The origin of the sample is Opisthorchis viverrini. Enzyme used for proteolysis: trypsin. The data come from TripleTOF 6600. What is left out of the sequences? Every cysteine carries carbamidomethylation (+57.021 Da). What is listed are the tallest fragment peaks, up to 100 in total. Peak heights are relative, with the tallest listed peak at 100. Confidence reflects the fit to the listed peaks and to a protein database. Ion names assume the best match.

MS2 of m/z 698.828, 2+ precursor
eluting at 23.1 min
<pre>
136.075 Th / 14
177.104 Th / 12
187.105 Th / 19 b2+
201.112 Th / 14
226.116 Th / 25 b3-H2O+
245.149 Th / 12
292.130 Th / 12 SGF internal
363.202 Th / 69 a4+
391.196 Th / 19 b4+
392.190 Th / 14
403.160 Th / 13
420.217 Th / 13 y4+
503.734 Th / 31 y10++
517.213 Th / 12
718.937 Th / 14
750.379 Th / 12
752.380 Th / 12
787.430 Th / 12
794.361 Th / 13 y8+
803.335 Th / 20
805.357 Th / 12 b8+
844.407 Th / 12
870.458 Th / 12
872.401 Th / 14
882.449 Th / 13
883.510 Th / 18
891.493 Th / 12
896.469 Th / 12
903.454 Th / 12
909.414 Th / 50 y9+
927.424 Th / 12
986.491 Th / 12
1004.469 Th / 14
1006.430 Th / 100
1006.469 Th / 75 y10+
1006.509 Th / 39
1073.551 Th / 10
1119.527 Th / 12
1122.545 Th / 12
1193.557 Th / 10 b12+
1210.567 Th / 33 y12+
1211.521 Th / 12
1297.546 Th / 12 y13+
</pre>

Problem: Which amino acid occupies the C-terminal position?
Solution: K, that is, lysine.

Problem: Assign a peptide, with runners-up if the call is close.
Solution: VSGFPDMAATTDGK, probability 0.99

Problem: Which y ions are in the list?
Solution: y4, y8, y9, y10, y12 and y13.

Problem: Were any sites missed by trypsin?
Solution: It has none.